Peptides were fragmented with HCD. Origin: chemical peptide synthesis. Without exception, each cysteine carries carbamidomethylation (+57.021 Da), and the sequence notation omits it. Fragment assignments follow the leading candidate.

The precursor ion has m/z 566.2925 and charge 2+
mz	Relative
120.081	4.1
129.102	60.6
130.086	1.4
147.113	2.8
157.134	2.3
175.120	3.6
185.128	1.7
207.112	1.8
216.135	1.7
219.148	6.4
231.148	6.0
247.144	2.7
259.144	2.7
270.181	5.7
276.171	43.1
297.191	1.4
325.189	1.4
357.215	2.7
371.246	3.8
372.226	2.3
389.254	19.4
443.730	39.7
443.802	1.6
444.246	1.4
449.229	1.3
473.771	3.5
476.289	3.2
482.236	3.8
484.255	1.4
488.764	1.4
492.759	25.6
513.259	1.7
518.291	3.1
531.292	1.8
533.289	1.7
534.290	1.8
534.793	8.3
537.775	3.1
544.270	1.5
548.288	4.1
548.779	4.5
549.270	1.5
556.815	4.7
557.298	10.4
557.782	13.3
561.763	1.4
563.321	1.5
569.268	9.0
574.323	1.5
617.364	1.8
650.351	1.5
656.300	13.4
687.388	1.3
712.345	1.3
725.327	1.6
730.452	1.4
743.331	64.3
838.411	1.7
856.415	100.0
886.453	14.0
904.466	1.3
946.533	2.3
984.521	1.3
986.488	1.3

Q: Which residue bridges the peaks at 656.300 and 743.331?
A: The two peaks differ by 87.031; this matches serine (S), residue mass 87.032.

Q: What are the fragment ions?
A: 175.120 (y1 +R), 482.236 (y4 +YSG), 569.268 (y5 +S), 656.300 (y6 +S), 743.331 (y7 +S), 856.415 (y8 +I), 984.521 (y9 +K), 492.759 (y9(2+)), 276.171 (b2 +FK), 389.254 (b3 +I), 476.289 (b4 +S), 563.321 (b5 +S), 650.351 (b6 +S), 725.327 (y7-18), 838.411 (y8-18), 259.144 (b2-17), 371.246 (b3-18), 372.226 (b3-17), 557.782 (precursor-17(2+)), 120.081 (immonium F)

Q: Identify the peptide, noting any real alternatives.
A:
#1 FKISSSYSGR	very strong, 99%

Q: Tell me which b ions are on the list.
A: b2, b3, b4, b5 and b6.

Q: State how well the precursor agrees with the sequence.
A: The error is -1.4 ppm, given a calculated m/z of 566.2933.

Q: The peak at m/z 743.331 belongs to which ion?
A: The annotation at m/z 743.331 is y7, which stands for the last 7 residues (SSSYSGR), charge 1+.

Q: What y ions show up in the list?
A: y1, y4, y5, y6, y7, y8 and y9.